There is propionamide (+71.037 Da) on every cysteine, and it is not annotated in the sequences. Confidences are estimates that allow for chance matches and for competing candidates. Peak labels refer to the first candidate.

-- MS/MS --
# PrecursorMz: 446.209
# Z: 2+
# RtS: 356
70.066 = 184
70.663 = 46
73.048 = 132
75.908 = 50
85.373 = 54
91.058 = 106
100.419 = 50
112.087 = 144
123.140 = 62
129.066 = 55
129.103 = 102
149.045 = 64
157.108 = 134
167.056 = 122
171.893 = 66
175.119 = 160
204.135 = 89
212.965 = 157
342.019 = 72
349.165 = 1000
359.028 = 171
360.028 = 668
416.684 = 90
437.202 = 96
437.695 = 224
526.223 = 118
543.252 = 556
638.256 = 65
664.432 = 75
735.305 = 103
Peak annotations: y1 at 175.119; y2 at 349.165; y5 at 638.256; y6 at 735.305; b5 at 543.252; y1-18 at 157.108; b5-17 at 526.223; parent-18^2 at 437.202; parent-17^2 at 437.695; immonium P at 70.066; immonium R-17 at 112.087
ID: RPSSDCR
Confidence: highly likely, 95%
Chemical formula: C33H58N14O13S | Monoisotopic mass: 890.4028 Da | Matched intensity: 56% | Backbone bonds with an ion: 4 of 6 | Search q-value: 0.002 | Organism: Bos taurus

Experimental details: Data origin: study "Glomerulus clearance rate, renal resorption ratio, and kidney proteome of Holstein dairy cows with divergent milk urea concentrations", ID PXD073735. The sample originates from Bos taurus. Recorded for this sample: strain: German Holstein; material: kidney cortex and medulla; medium: total mixed ration, 15% crude protein. The protease used was trypsin. Recorded on Q Exactive HF.